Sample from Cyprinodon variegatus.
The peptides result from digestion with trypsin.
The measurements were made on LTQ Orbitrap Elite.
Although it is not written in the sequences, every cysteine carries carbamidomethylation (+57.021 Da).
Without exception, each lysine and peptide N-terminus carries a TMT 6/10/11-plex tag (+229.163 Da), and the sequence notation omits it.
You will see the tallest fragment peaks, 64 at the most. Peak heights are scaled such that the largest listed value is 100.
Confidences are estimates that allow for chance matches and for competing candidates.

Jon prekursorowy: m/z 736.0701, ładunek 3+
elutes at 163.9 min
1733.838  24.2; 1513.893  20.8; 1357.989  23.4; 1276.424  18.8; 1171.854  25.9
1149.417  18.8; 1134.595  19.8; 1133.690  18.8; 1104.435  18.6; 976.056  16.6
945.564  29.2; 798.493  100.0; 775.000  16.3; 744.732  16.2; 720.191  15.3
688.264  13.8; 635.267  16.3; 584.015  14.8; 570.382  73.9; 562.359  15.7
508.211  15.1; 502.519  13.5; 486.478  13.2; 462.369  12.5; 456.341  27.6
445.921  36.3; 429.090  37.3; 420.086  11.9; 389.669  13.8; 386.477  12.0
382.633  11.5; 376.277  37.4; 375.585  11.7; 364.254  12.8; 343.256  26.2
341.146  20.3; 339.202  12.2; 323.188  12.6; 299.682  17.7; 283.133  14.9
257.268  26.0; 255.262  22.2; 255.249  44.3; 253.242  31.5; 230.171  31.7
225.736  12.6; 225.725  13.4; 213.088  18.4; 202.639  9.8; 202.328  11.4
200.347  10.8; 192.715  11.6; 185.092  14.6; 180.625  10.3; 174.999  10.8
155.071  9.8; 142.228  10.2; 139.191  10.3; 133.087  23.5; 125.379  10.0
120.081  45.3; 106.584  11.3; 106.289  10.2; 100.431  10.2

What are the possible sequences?
LINIDFASPDQSNWK
Probability: 99%

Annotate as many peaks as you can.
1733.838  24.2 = y13-NH3; 1513.893  20.8 = ?; 1357.989  23.4 = ?; 1276.424  18.8 = ?; 1171.854  25.9 = ?
1149.417  18.8 = ?; 1134.595  19.8 = ?; 1133.690  18.8 = ?; 1104.435  18.6 = ?; 976.056  16.6 = ?
945.564  29.2 = b6; 798.493  100.0 = b5; 775.000  16.3 = ?; 744.732  16.2 = ?; 720.191  15.3 = ?
688.264  13.8 = ?; 635.267  16.3 = ?; 584.015  14.8 = ?; 570.382  73.9 = b3; 562.359  15.7 = y2
508.211  15.1 = ?; 502.519  13.5 = ?; 486.478  13.2 = ?; 462.369  12.5 = ?; 456.341  27.6 = b2
445.921  36.3 = ?; 429.090  37.3 = ?; 420.086  11.9 = ?; 389.669  13.8 = ?; 386.477  12.0 = ?
382.633  11.5 = ?; 376.277  37.4 = y1; 375.585  11.7 = ?; 364.254  12.8 = ?; 343.256  26.2 = b1
341.146  20.3 = internal PDQ; 339.202  12.2 = ?; 323.188  12.6 = ?; 299.682  17.7 = ?; 283.133  14.9 = ?
257.268  26.0 = ?; 255.262  22.2 = ?; 255.249  44.3 = ?; 253.242  31.5 = ?; 230.171  31.7 = cleaved tag
225.736  12.6 = ?; 225.725  13.4 = ?; 213.088  18.4 = ?; 202.639  9.8 = ?; 202.328  11.4 = ?
200.347  10.8 = ?; 192.715  11.6 = ?; 185.092  14.6 = ?; 180.625  10.3 = ?; 174.999  10.8 = ?
155.071  9.8 = ?; 142.228  10.2 = ?; 139.191  10.3 = ?; 133.087  23.5 = ?; 125.379  10.0 = ?
120.081  45.3 = Imm-F; 106.584  11.3 = ?; 106.289  10.2 = ?; 100.431  10.2 = ?

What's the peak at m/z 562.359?
The peak at m/z 562.359 belongs to y2, i.e. the last 2 residues (WK), charge 1+.

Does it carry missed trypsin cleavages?
None.

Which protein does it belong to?
Prolyl endopeptidase (A0A3Q2C866), residues 312 to 326.